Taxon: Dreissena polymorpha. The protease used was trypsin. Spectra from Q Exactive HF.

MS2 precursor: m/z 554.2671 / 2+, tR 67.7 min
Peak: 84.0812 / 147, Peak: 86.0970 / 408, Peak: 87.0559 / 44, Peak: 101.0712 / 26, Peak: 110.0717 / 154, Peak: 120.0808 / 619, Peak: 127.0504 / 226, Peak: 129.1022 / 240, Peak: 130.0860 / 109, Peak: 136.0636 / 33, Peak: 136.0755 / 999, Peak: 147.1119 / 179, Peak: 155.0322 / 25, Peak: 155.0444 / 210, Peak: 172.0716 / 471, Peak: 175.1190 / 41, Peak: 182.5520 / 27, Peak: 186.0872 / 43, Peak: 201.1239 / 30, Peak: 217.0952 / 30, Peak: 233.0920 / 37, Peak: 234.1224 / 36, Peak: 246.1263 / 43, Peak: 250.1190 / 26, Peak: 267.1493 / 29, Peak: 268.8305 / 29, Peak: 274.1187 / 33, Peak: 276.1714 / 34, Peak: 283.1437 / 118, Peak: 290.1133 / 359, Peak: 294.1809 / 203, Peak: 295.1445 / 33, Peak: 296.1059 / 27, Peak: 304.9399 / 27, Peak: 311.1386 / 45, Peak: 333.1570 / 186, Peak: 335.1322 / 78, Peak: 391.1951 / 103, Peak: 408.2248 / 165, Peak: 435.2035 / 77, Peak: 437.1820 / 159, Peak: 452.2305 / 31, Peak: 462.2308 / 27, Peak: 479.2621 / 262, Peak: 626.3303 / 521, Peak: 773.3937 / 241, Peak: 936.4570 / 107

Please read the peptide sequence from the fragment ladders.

Neutral mass 1106.520 Da (precursor m/z 554.2671, 2+).

y ions in order from the C-terminus, measured from water plus a proton (19.018):
y1 147.1119: +128.0941 = K
y2 294.1809: +147.0690 = F
y3 408.2248: +114.0439 = N
y4 479.2621: +71.0373 = A
y5 626.3303: +147.0682 = F
y6 773.3937: +147.0634 = F
y7 936.4570: +163.0633 = Y
MH+ minus the last y ion: 171.07 = perhaps G + N (order unknown)

Starting from a proton (1.007), the b series reads from the N-terminus:
b2 172.0716: +171.0643 = perhaps G + N (order unknown)
b3 335.1322: +163.0606 = Y

Putting the steps together: <171.0643>YFFANFK. This is not a full sequence.

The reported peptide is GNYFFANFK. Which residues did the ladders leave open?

GN accounts for the 171.0643 gap (calc. 171.064).
Peptide mass: 1106.519 Da (calculated).

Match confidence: near certain, 99%
Identified fragments:
| m/z | ion |
|---|---|
| 84.08 | K-NH3 immonium |
| 87.06 | N immonium |
| 120.08 | F immonium |
| 129.10 | y(1)-H2O |
| 130.09 | y(1)-NH3 |
| 136.08 | Y immonium |
| 147.11 | y(1) |
| 155.04 | b(2)-NH3 |
| 172.07 | b(2) |
| 186.09 | internal AN |
| 267.15 | internal FF-CO |
| 276.17 | y(2)-H2O |
| 283.14 | internal YF-CO |
| 294.18 | y(2) |
| 295.14 | internal FF |
| 311.14 | internal YF |
| 333.16 | internal FAN |
| 335.13 | b(3) |
| 391.20 | y(3)-NH3 |
| 408.22 | y(3) |
| 462.23 | y(4)-NH3 |
| 479.26 | y(4) |
| 626.33 | y(5) |
| 773.39 | y(6) |
| 936.46 | y(7) |